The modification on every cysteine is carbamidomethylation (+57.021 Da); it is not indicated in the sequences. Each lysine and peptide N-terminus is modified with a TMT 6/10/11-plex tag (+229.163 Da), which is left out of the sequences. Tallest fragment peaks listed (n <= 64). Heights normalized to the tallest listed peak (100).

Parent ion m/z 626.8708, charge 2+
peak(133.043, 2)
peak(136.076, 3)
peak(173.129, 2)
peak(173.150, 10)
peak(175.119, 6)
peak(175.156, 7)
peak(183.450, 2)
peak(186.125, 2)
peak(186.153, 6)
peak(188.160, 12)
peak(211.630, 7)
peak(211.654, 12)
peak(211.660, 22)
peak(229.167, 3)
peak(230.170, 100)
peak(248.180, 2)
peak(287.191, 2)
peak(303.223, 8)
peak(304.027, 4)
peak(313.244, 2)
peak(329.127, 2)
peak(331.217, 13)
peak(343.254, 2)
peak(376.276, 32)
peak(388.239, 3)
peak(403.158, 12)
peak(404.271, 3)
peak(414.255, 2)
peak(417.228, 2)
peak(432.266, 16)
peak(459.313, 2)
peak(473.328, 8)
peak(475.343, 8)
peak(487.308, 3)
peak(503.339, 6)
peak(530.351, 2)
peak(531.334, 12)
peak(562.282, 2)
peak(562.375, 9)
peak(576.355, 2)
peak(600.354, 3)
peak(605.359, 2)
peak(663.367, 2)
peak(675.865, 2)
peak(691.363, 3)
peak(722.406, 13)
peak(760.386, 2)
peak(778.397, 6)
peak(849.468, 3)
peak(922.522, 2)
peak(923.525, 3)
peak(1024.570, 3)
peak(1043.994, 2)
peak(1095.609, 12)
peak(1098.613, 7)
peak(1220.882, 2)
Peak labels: 376.276 (y1 +K), 475.343 (y2 +V), 562.375 (y3 +S), 722.406 (y4 +C), 922.522 (y6 +TV), 331.217 (b1 +T), 432.266 (b2 +T), 531.334 (b3 +V), 691.363 (b4 +C), 778.397 (b5 +S), 414.255 (b2-18), 760.386 (b5-18), 303.223 (a1), 404.271 (a2), 503.339 (a3), 663.367 (a4), 133.043 (imm. C(cam)), 230.170 (intact tag)
Assignment: TTVCSVK 0.99
PTMs: only the fixed ones; Chemical formula: C48[13C]8H99N11[15N]2O16S; Calculated monoisotopic mass: 1251.7263 Da; Mass error: +0.6 ppm; Share of listed intensity explained: 57%; Bond coverage: 6 of 6; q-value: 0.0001; Source protein: Flavin-containing monooxygenase 5 (Fmo5, P97872); Species: Mus musculus; Neutral mass: 1251.727 Da

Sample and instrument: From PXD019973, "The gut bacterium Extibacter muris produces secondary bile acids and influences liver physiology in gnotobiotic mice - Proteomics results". The sample originates from Mus musculus. Sample details: material: liver. The peptides come from proteins digested with trypsin. The mass spectrometer used for acquisition was Q Exactive HF.